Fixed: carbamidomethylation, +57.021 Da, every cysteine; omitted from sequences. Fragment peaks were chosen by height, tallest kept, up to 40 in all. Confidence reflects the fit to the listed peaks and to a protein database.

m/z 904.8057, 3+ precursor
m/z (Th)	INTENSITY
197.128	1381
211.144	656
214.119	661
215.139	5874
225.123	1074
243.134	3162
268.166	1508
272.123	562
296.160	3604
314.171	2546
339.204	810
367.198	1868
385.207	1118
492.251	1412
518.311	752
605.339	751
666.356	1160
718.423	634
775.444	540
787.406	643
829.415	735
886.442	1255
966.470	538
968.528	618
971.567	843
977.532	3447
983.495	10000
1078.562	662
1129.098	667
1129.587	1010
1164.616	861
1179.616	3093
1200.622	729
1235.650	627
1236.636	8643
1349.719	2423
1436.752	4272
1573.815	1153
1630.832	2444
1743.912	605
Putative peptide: ELAAATSDPLLGHSIGPVPGYGATVYR (prob. 99%)
Monoisotopic mass: 2711.3919 Da
Intensity explained: 93%
From protein: RRM domain-containing protein (DPMN_181883, A0A9D4DEH4)
Position in protein: 328-354
Identified fragments: 983.495 (y(9)), 1236.636 (y(12)), 215.139 (a(2)), 1436.752 (y(14)), 296.160 (b(3)-H2O), 977.532 (y(19)^2+), 243.134 (b(2)), 1179.616 (y(11)), 314.171 (b(3)), 1630.832 (b(17)), 1349.719 (y(13)), 367.198 (b(4)-H2O), 268.166 (int IGP), 492.251 (y(9)^2+), 197.128 (int PV), 886.442 (y(8)), 666.356 (y(6)), 1573.815 (y(15)), 385.207 (b(4)), 225.123 (b(2)-H2O), 1129.587 (b(24)-H2O^2+), 518.311 (int PLLGH), 605.339 (int PLLGHS), 829.415 (y(7)), 1078.562 (y(21)^2+), 214.119 (int AAA), 211.144 (int PL), 787.406 (y(15)^2+), 1235.650 (y(25)^2+), 968.528 (y(19)-H2O^2+), 1743.912 (y(17)), 966.470 (y(9)-NH3)

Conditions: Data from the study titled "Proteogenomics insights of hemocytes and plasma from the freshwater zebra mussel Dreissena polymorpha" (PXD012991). The sample is from Dreissena polymorpha. Digestion protease: trypsin. MS instrument: Q Exactive.